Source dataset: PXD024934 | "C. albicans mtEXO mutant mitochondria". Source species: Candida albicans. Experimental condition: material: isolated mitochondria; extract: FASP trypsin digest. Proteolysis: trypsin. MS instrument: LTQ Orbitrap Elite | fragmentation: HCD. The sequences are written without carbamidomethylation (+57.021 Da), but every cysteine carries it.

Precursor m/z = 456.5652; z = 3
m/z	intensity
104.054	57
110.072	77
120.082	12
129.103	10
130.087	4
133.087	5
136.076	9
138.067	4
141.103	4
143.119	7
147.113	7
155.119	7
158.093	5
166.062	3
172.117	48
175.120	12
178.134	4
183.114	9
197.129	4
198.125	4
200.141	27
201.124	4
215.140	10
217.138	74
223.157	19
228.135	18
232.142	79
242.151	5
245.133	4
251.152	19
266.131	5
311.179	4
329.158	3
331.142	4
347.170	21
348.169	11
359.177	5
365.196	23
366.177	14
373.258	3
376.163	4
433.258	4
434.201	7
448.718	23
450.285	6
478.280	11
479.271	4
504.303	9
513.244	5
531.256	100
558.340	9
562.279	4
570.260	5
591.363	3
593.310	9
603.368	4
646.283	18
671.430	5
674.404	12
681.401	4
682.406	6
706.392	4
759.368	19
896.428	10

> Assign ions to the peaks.
104.054 (imm. M); 110.072 (imm. H); 158.093 (y1-NH3); 175.120 (y1); 200.141 (internal-IN-CO); 217.138 (a2); 223.157 (internal-LH-CO); 228.135 (internal-IN); 232.142 (y2); 245.133 (b2); 251.152 (internal-LH); 266.131 (y5 2+); 329.158 (y3-H2O); 347.170 (y3); 359.177 (b3); 365.196 (internal-NLH); 366.177 (internal-HID); 434.201 (y4); 448.718 (y8 2+); 478.280 (internal-INLH); 513.244 (y5-H2O); 531.256 (y5); 562.279 (y10 2+); 646.283 (y6); 759.368 (y7); 896.428 (y8)

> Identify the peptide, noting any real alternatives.
1. MINLHIDPSN(deam)GR - very high

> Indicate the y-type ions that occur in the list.
y1, y2, y3, y4, y5, y6, y7, y8 and y10.

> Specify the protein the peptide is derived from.
Fumarate reductase (OSM2, Q5AKX2), residues 502 to 513.